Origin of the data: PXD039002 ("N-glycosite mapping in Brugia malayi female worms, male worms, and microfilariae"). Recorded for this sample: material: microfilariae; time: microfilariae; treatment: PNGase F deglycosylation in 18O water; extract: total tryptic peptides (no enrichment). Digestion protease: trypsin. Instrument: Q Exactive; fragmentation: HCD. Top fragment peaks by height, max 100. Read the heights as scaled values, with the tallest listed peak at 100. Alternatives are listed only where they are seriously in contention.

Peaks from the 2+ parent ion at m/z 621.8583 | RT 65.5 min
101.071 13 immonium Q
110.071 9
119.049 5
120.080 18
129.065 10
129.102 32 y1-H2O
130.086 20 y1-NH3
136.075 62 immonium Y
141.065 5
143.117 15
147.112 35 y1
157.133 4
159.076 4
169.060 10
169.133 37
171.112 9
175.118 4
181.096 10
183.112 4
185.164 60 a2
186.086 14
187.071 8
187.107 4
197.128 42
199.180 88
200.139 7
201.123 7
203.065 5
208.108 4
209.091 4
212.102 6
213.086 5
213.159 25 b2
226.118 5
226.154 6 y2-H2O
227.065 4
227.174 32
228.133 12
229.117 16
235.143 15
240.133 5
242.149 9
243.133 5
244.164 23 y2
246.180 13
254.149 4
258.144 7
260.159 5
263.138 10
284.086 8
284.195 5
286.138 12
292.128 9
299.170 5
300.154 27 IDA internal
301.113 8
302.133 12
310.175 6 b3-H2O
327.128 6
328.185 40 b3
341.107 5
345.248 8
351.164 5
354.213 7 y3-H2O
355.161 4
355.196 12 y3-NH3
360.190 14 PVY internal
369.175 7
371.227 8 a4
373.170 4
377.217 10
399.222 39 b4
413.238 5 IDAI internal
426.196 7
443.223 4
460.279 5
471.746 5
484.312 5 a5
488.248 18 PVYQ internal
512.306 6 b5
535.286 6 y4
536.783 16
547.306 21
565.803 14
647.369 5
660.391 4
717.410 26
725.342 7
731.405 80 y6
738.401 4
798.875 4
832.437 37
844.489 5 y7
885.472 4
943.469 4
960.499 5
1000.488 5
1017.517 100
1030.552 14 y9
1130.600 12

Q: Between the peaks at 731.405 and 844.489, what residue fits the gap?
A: Measured gap 113.084 versus residue mass 113.084: a match to leucine or isoleucine (L/I).

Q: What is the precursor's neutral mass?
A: (m/z − 1.00728) × 2 = 1241.702 Da.

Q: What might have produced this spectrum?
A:
#1 VIDAIPVYQPK: secure, 99%

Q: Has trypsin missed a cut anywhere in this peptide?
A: No missed cleavages.

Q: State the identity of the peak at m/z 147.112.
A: m/z 147.112 is y1: the last residue (K), charge 1+.

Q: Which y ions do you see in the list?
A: y1, y2, y4, y6, y7 and y9.

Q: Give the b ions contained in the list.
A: b2, b3, b4 and b5.